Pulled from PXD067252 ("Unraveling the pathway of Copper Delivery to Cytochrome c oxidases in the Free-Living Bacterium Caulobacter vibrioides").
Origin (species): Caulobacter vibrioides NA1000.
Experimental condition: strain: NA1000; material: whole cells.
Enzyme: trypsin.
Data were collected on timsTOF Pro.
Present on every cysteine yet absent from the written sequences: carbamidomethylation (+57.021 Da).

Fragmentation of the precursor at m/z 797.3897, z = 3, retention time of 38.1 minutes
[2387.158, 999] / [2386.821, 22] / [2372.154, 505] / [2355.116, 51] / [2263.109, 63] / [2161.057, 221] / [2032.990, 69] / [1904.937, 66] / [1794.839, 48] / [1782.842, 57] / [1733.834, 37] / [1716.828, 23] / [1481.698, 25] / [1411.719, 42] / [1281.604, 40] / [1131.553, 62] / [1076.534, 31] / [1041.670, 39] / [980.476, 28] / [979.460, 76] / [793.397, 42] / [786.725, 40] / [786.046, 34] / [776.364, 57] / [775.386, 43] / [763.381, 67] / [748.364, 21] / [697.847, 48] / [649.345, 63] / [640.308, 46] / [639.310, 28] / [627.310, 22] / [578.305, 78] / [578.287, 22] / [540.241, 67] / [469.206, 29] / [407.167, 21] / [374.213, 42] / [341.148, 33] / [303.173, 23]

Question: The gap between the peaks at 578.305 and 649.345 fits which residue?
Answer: With a residue mass of 71.037, alanine (A) matches the gap of 71.040.

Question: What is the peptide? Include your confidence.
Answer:
1. QTGAQAVHPGFGFLSENAGFAQR [very high]

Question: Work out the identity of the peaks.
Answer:
| m/z | ion |
|---|---|
| 303.173 | y2 |
| 374.213 | y3 |
| 578.305 | y5 |
| 649.345 | y6 |
| 763.381 | y7 |
| 979.460 | y9 |
| 1904.937 | y18 |
| 2032.990 | y19 |
| 2161.057 | y21 |
| 1131.553 | y22²⁺ |
| 793.397 | b8 |
| 1411.719 | b14 |
| 640.308 | y12-NH3²⁺ |
| 1716.828 | y16-H2O |
| 341.148 | b4-NH3 |
| 469.206 | b5-NH3 |
| 540.241 | b6-NH3 |
| 639.310 | b7-NH3 |
| 775.386 | b8-H2O |
| 776.364 | b8-NH3 |
| 1076.534 | b11-H2O |
| 1281.604 | b13-NH3 |
| 697.847 | b14-NH3²⁺ |
| 1481.698 | b15-NH3 |
| 1794.839 | b18-H2O |

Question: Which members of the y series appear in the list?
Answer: y2, y3, y5, y6, y7, y9, y18, y19, y21 and y22.

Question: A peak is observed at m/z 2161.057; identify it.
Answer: Ion: y21. m/z: 2161.057. Corresponds to the last 21 residues (GAQAVHPGFGFLSENAGFAQR), charge 1+.